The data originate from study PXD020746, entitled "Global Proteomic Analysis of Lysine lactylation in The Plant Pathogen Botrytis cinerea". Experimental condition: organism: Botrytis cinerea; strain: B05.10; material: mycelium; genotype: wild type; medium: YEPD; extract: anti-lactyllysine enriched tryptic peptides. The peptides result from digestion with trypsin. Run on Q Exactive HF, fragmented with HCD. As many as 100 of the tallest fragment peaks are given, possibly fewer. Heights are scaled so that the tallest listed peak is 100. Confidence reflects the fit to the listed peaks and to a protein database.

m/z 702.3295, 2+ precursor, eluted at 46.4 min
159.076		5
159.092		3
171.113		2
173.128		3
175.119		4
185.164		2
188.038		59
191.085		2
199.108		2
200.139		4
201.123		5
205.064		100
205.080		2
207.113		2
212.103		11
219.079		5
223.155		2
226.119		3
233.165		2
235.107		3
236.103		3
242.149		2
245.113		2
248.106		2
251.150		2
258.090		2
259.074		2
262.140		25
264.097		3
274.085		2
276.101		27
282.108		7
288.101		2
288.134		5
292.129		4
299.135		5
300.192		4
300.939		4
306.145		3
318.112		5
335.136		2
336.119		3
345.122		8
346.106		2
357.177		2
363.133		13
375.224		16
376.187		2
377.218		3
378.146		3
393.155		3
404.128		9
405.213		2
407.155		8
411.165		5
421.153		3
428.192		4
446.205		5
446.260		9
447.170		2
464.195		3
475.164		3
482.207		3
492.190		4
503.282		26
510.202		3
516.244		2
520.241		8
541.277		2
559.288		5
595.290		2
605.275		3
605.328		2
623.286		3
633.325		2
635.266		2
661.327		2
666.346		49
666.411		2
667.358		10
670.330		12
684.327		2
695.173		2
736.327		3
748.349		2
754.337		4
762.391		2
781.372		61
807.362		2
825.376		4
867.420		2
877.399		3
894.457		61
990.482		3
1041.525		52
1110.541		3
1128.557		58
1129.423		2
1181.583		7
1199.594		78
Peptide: GM[Oxidation]ASFLDYGAIDK [very strong, 99%]
Bond coverage: 10 of 12; Neutral mass: 1402.644 Da; Residues the ladder does not order: G1-M2, D12-K13
What each peak is:
  159.076 internal AS
  191.085 internal M[Oxidation]A-CO
  205.064 b2
  207.113 internal SF-CO
  212.103 b3-CH4SO
  219.079 internal M[Oxidation]A
  235.107 internal SF
  242.149 internal GAI
  245.113 y2-NH3
  248.106 a3
  258.090 b3-H2O
  262.140 y2
  276.101 b3
  288.134 internal ASF-H2O
  292.129 internal YGA
  299.135 b4-CH4SO
  306.145 internal ASF
  335.136 a4
  336.119 internal DYG
  345.122 b4-H2O
  357.177 internal GAID
  363.133 b4
  375.224 y3
  376.187 internal FLD
  405.213 internal YGAI
  407.155 internal DYGA
  446.205 b5-CH4SO
  446.260 y4
  482.207 a5
  492.190 b5-H2O
  503.282 y5
  510.202 b5
  559.288 b6-CH4SO
  595.290 a6
  605.275 b6-H2O
  623.286 b6
  666.346 y6
  670.330 prec-CH4SO^2+
  781.372 y7
  894.457 y8
  1041.525 y9
  1110.541 y10-H2O
  1128.557 y10
  1181.583 y11-H2O
  1199.594 y11